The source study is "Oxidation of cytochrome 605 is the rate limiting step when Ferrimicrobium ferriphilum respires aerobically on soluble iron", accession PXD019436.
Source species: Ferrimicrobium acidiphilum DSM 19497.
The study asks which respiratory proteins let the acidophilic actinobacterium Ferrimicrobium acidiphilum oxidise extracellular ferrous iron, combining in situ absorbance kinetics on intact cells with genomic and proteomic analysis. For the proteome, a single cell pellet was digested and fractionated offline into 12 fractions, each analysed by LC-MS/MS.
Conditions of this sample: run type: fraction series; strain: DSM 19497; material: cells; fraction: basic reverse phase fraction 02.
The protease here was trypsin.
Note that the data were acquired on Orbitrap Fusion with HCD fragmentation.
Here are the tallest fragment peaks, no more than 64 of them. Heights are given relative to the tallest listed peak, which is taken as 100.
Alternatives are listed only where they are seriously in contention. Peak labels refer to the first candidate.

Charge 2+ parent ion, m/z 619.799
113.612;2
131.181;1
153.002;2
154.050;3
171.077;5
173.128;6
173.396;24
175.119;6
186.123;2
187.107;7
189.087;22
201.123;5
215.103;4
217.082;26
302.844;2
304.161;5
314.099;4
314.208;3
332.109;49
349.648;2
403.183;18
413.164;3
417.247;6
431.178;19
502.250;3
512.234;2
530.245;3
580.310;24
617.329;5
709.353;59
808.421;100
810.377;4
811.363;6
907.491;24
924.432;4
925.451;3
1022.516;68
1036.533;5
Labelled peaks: y1 = 175.119, y2 = 304.161, y3 = 417.247, y4 = 580.310, y5 = 709.353, y6 = 808.421, y7 = 907.491, y8 = 1022.516, b2 = 217.082, b3 = 332.109, b4 = 431.178, b5 = 530.245, b3-H2O = 314.099, b4-H2O = 413.164, b5-H2O = 512.234, a2 = 189.087, a4 = 403.183, a5 = 502.250, internal DV-CO = 187.107, internal DV = 215.103
Best match: SEDVVEYLER
Reliability: confident, 99%
PTMs: none
Elemental formula: C53H83N13O21
Calculated mass: 1237.5826 Da
Matched intensity: 84%
Cleavages seen: 8 of 9
Source protein: Transcription termination/antitermination protein NusA (nusA, A0A0D8FWS4)
Observed mass: 1237.583 Da
Specificity: one end was not made by the enzyme